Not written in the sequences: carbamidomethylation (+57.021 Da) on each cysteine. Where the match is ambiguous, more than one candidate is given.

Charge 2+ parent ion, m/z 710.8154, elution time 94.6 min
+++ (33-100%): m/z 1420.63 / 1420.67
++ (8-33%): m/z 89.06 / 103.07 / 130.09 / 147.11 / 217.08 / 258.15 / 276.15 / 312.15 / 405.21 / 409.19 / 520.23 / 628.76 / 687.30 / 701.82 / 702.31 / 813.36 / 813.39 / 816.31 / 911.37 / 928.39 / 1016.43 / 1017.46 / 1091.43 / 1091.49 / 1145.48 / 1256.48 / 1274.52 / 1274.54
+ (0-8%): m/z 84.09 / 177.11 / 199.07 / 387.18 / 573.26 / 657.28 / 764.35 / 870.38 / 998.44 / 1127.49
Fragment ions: 130.09 is y(1)-NH3, 199.07 is b(2)-H2O, 217.08 is b(2), 258.15 is y(2)-H2O, 276.15 is y(2), 312.15 is b(3)-H2O, 387.18 is y(3)-H2O, 405.21 is y(3), 409.19 is int. DRH, 520.23 is y(4), 628.76 is b(10)-H2O^2, 657.28 is y(5), 701.82 is prec-H2O^2, 702.31 is prec-NH3^2, 764.35 is b(6), 813.39 is y(6), 911.37 is y(7)-NH3, 998.44 is b(8)-H2O, 1016.43 is b(8), 1091.49 is y(8), 1127.49 is b(9)-H2O, 1145.48 is b(9), 1274.54 is b(10), 1420.63 is prec
Possible identities:
- ESIYDRHDEEK 99%
Chemical formula: C59H89N17O24
Monoisotopic mass: 1419.6266 Da
Intensity explained: 63%
Cleavages seen: 8 of 10
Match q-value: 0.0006
Residues the ladder does not order: E1-S2, Y4-D5

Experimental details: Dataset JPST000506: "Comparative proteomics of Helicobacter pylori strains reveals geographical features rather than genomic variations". The sample: organism: Helicobacter pylori. Proteolysis was carried out with trypsin.